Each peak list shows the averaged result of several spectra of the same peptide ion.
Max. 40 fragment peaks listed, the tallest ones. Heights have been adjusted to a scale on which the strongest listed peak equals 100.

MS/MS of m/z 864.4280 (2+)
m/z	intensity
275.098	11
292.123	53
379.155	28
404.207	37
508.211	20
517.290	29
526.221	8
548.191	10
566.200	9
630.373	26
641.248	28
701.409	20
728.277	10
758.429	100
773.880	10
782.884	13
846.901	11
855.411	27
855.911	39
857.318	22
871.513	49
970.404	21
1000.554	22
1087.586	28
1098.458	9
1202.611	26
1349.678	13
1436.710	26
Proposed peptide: YQSFDSEIGALIEAGK
Conf.: 99%
Other possibilities: none
Modified residues: none; Molecular formula: C77H118N18O27; Explained intensity: 96%; Cleavages seen: 12 of 15; Order not fixed by the main ion series: E13-K16
Explained peaks: b_2-NH3+ (275.098), b_2+ (292.123), b_3+ (379.155), y_4+ (404.207), b_4-H2O+ (508.211), y_5+ (517.290), b_4+ (526.221), y_6+ (630.373), b_5+ (641.248), y_7+ (701.409), b_6+ (728.277), y_8+ (758.429), y_15-H2O++ (773.880), y_15++ (782.884), precursor-H2O++ (855.411), precursor-H2O++ isotope (855.911), b_7+ (857.318), y_9+ (871.513), b_8+ (970.404), y_10+ (1000.554), y_11+ (1087.586), b_10+ (1098.458), y_12+ (1202.611), y_13+ (1349.678), y_14+ (1436.710)

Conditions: Species sampled: Zea mays. Frag. method: CID.